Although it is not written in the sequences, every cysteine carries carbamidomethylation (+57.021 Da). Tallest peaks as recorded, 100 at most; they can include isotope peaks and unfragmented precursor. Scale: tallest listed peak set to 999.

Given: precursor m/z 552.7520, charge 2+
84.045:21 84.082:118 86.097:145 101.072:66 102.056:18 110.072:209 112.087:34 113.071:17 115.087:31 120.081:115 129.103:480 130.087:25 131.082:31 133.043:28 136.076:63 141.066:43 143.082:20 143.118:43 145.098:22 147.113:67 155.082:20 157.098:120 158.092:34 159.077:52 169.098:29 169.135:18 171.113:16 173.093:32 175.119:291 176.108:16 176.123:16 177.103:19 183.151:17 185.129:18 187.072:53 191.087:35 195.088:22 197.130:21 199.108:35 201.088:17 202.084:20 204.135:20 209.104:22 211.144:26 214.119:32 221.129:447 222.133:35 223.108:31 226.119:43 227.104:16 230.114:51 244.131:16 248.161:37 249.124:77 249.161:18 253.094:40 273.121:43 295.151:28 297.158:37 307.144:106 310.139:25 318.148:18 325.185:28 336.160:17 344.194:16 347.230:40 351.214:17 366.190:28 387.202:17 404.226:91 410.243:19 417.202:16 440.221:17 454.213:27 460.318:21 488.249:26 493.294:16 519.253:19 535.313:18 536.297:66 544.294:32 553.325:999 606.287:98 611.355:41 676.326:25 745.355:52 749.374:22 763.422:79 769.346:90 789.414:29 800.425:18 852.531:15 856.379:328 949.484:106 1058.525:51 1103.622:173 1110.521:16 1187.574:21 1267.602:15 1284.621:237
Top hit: TFSYSDTQR
Confidence: 99%
Lower-ranked matches: -
Modified residues: none | Monoisotopic mass: 1103.4884 Da | Precursor mass error: +1.0 ppm | Bond coverage: 6 of 8 | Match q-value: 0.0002 | Neutral mass: 1103.489 Da
Ion assignments: 221.129 a2 | 856.379 y7 | 175.119 y1 | 120.081 immonium F | 606.287 y5 | 404.226 y3 | 769.346 y6 | 249.124 b2 | 101.072 immonium Q | 136.076 immonium Y | 222.133 a2 iso1 | 158.092 y1-NH3 | 112.087 immonium R-NH3 | 84.045 immonium Q-NH3 | 519.253 y4 | 318.148 b3-H2O | 387.202 y3-NH3 | 336.160 b3 | 176.123 y1 iso1

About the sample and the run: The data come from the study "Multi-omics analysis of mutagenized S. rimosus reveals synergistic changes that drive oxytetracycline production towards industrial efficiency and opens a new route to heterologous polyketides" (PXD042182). The biological source of the sample is Streptomyces rimosus subsp. rimosus. Experimental condition: material: cells. Protease used: trypsin. What were the spectra measured on? Q Exactive HF. Charge deconvolution was applied to those fragments whose charge was readable.